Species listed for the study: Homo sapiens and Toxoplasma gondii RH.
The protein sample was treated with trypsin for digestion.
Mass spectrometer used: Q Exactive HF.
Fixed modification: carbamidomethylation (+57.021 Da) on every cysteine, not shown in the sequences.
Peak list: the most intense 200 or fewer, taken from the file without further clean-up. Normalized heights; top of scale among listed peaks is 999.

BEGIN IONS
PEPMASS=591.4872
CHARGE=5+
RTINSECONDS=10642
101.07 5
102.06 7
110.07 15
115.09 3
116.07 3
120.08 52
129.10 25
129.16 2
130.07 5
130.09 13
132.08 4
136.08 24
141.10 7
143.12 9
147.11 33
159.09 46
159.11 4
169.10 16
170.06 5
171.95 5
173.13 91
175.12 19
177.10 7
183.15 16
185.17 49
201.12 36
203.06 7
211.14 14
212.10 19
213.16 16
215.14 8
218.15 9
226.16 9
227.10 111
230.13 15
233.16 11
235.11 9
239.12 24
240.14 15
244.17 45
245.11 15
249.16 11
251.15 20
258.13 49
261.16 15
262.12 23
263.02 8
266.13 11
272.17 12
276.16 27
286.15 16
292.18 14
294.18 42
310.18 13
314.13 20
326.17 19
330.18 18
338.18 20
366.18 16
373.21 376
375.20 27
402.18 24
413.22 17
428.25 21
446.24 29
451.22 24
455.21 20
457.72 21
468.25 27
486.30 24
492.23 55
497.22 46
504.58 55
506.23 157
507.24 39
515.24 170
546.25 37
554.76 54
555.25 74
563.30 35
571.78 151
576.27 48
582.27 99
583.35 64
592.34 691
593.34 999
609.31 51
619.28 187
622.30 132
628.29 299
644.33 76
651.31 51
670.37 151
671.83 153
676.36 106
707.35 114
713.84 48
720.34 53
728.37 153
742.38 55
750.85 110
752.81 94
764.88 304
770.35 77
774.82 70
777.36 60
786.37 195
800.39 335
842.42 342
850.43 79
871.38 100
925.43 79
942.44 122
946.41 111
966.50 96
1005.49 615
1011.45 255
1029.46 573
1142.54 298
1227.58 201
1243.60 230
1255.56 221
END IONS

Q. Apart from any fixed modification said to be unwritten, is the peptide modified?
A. Nope.

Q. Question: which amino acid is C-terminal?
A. Lysine, i.e. K.

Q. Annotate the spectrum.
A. y1 +K (147.11); y2 +E (276.16); y3 +P (373.21); y4 +L (486.30); y5 +P (583.35); y5^2 (292.18); y6 +S (670.37); y8 +GD (842.42); y9 +Y (1005.49); y10 +H (1142.54); y10^2 (571.78); y11 +T (1243.60); y11^2 (622.30); y12^2 +V (671.83); y13^2 +W (764.88); y14^2 +A (800.39); b5 (609.31); b8 +EGF (942.44); b9 +S (1029.46); b9^2 (515.24); b11 +PE (1255.56); b11^2 (628.29); y1-H2O (129.10); y1-NH3 (130.09); b2-H2O (240.14); b6-H2O (720.34); b7-H2O (777.36); b9-H2O (1011.45); b9-H2O^2 (506.23); b10-H2O^2 (554.76); b10-NH3^2 (555.25); b11-H2O^2 (619.28); a1 (102.06); internal VT-CO (173.13); internal PL-CO (183.15); internal VT (201.12); internal PL (211.14); internal PE (227.10); internal TH (239.12); internal SPE (314.13); internal PEV (326.17); internal VTH (338.18); internal HVE (366.18); internal THY (402.18); imm(H) (110.07); imm(F) (120.08); imm(Y) (136.08); imm(W) (159.09)

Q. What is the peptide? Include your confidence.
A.
  EKDHVEGFSPEVAWVTHYGDSPLPEK (99%)

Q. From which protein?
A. proline--tRNA ligase (TGVEG_219850, A0A125YZ49, Toxoplasma gondii), residues 408 to 433 (not unique: other genes encoding it, 1).

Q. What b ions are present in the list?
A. b5, b8, b9 and b11.

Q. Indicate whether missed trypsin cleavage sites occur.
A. Missed after K2; count 1.